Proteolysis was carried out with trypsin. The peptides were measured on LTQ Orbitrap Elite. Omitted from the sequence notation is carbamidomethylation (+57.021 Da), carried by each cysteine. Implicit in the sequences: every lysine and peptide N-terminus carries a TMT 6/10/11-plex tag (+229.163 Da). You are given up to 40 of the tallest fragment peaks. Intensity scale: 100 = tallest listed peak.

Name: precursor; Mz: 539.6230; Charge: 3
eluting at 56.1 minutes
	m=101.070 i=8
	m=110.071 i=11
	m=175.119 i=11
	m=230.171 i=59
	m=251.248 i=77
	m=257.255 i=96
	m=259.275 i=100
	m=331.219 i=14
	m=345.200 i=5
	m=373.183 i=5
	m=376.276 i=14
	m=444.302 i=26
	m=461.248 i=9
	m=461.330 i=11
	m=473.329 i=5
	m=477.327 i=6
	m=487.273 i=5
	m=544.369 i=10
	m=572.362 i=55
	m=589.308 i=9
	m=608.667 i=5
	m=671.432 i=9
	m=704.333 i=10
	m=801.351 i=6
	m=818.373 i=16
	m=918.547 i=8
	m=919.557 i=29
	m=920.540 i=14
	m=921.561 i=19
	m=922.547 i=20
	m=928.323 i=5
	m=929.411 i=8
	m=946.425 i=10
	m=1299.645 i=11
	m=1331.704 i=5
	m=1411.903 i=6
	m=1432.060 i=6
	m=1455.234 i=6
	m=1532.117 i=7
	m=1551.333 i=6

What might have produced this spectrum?
TLQVQNDQASQR (prob. 0.99)

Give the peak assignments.
101.070 (Q immonium) | 175.119 (y1) | 230.171 (intact tag) | 331.219 (b1) | 373.183 (y3-17) | 444.302 (b2) | 461.248 (y4) | 544.369 (a3) | 572.362 (b3) | 589.308 (y5) | 671.432 (b4) | 704.333 (y6) | 801.351 (y7-17) | 818.373 (y7) | 929.411 (y8-17)

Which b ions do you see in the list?
b1, b2, b3 and b4.

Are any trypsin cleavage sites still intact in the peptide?
There are none.